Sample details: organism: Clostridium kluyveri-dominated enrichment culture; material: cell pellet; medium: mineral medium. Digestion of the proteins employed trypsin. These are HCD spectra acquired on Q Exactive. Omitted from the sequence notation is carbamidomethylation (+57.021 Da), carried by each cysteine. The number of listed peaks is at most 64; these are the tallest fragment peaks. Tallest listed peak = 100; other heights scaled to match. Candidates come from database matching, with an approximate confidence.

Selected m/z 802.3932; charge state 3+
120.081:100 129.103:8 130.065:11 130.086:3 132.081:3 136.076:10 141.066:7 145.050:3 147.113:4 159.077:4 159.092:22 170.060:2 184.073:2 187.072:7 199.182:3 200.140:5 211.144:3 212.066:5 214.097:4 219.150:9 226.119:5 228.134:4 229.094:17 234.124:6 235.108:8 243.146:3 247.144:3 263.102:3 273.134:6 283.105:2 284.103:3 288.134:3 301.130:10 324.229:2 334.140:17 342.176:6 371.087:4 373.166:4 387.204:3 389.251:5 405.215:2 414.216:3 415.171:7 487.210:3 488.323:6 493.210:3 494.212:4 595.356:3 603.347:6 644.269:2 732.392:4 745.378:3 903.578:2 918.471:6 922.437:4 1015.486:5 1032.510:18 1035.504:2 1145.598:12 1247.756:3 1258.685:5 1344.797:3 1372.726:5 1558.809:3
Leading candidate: ADFVNNWWNLINWEDVNKK
Confidence in the match: secure
Modifications: none; Monoisotopic mass: 2404.1600 Da; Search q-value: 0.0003; Order taken from the database: A1-D2, V4-W7, N17-K18
Labelled peaks: 147.11 y(1) | 389.25 y(3) | 488.32 y(4) | 603.35 y(5) | 732.39 y(6) | 918.47 y(7) | 1032.51 y(8) | 1145.60 y(9) | 1258.69 y(10) | 1372.73 y(11) | 1558.81 y(12) | 187.07 b(2) | 334.14 b(3) | 129.10 y(1)-H2O | 130.09 y(1)-NH3 | 1015.49 y(8)-NH3 | 644.27 b(6)-NH3 | 159.08 a(2) | 200.14 internal NL-CO | 219.15 internal FV-CO | 228.13 internal NL | 229.09 internal NN | 235.11 internal DF-CO | 243.15 internal NK | 247.14 internal FV | 263.10 internal DF | 273.13 internal NW-CO | 301.13 internal NW | 373.17 internal WW | 414.22 internal WNL | 415.17 internal NNW | 487.21 internal NWW | 120.08 F immonium | 159.09 W immonium